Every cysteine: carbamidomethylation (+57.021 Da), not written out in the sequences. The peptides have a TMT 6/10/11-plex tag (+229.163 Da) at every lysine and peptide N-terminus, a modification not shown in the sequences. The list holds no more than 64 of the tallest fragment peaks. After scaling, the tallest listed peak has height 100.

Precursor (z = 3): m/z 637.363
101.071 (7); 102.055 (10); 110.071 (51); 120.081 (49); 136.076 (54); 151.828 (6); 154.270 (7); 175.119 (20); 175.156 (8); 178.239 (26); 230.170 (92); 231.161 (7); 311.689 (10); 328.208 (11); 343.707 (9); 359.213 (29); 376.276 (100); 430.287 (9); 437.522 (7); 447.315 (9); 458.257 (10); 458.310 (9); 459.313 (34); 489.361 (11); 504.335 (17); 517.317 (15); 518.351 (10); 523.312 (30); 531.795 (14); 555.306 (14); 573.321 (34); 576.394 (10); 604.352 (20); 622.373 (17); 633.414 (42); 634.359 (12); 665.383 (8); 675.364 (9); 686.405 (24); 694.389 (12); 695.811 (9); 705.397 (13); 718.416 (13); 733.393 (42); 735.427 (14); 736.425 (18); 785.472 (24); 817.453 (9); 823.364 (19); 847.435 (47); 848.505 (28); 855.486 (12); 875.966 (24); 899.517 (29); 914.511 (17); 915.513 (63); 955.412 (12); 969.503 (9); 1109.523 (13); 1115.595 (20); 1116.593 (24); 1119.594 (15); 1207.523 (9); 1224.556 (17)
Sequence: GAQSIVNYSQGSLK [very high, 99%]
Mods: only the fixed ones | Molecular formula: C78[13C]8H142N20[15N]2O26 | Explained intensity: 34% | Bonds covered: 9 of 13 | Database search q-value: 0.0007 | Residues the ladder does not order: G1-S4, S9-Q10
Matched peaks:
376.28,y1
230.17,intact tag
136.08,Imm-Y
633.41,y4
573.32,b4
899.52,b7
848.51,y6
785.47,b6
686.41,b5
555.31,b4-H2O
489.36,y2
576.39,y3
101.07,Imm-Q

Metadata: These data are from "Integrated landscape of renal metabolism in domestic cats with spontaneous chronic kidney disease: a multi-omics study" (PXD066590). The sample was obtained from Felis catus. Conditions of this sample: material: kidney medulla. Protease: trypsin. Instrument for these spectra: Orbitrap Fusion Lumos.